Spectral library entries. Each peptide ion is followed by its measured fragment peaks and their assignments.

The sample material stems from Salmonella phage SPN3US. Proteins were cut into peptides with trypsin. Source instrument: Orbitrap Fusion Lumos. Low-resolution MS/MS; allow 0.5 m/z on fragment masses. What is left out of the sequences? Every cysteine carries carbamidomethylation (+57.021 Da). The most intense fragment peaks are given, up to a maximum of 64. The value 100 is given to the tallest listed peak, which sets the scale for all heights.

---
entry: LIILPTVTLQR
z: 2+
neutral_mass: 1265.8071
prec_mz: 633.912
productMz: [110.15, 120.26, 129.12, 130.13, 136.10, 143.11, 147.19, 157.28, 169.24, 171.15, 173.16, 175.15, 181.20, 183.21, 185.23, 186.16, 187.18, 199.22, 200.13, 201.13, 211.17, 215.24, 226.31, 227.19, 228.28, 245.13, 261.18, 283.27, 288.17, 295.26, 296.13, 298.20, 301.23, 314.27, 324.29, 340.31, 341.22, 375.29, 381.24, 399.28, 407.79, 425.35, 453.36, 455.39, 464.19, 517.37, 520.35, 555.64, 570.29, 601.52, 616.44, 624.78, 717.48, 723.44, 796.53, 797.52, 814.54, 815.56, 908.66, 927.60, 928.48, 1039.69, 1040.67, 1041.59]
i: [3, 4, 9, 2, 4, 25, 2, 2, 3, 8, 6, 5, 2, 5, 3, 4, 3, 38, 6, 4, 3, 2, 3, 61, 4, 3, 2, 4, 2, 6, 2, 3, 3, 3, 2, 36, 3, 2, 3, 3, 21, 3, 3, 2, 3, 5, 4, 2, 3, 2, 6, 2, 6, 5, 3, 3, 100, 8, 3, 22, 2, 6, 21, 3]
assignment: [null, null, null, null, null, "y2-H2O++", null, null, null, null, null, "y1+", null, null, null, null, null, "a2+", null, null, null, null, null, "b2+", null, null, null, null, null, null, null, null, null, null, null, "b3+", null, null, null, null, "y7++", "a4+", "b4+", null, null, "y4+", null, null, null, null, "y5+", null, "y6+", null, "y7-H2O+", null, "y7+", "y7+ 13C", null, "y8+", "y8+ 13C", null, "y9+", "y9+ 13C"]
Confidence: 0.99

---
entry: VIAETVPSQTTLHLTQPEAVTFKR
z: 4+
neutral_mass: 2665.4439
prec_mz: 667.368
productMz: [113.08, 129.22, 155.06, 157.08, 161.06, 173.13, 175.10, 185.15, 186.16, 187.10, 199.24, 201.10, 213.14, 214.14, 227.11, 284.11, 285.20, 295.28, 298.17, 302.17, 312.17, 313.11, 355.20, 373.21, 383.20, 474.33, 496.25, 529.42, 545.33, 551.26, 554.32, 559.26, 560.22, 585.68, 600.49, 650.31, 679.62, 685.57, 707.41, 714.06, 721.36, 745.34, 764.71, 765.32, 774.36, 821.32, 860.39, 871.53, 872.44, 878.44, 906.61, 935.57, 947.46, 948.40, 979.09, 979.81, 1018.75, 1027.38, 1028.07, 1075.52, 1076.56, 1107.43, 1176.54, 1177.62]
i: [13, 11, 9, 7, 6, 26, 15, 100, 17, 6, 15, 31, 50, 10, 17, 51, 7, 7, 7, 30, 6, 8, 11, 6, 22, 16, 6, 6, 8, 13, 11, 14, 11, 12, 7, 10, 8, 26, 7, 10, 14, 6, 8, 12, 7, 6, 7, 6, 6, 8, 7, 7, 39, 14, 20, 7, 9, 34, 62, 7, 7, 10, 13, 6]
assignment: [null, null, null, "y1-H2O+", null, null, "y1+", "a2+", null, null, null, null, "b2+", null, null, "b3+", null, null, null, null, null, null, null, null, null, "y8++", "b5-H2O+", null, null, "y4+", null, null, null, null, null, "y5+", null, "y18+++", null, "y12++", "y6+", null, null, null, null, null, "b16++", "y15++", null, null, null, "y16++", "y8+", "y8+ 13C", "y17++", null, null, "y18++", null, "y9+", null, null, "y10+", "y10+ 13C"]
Confidence: 0.99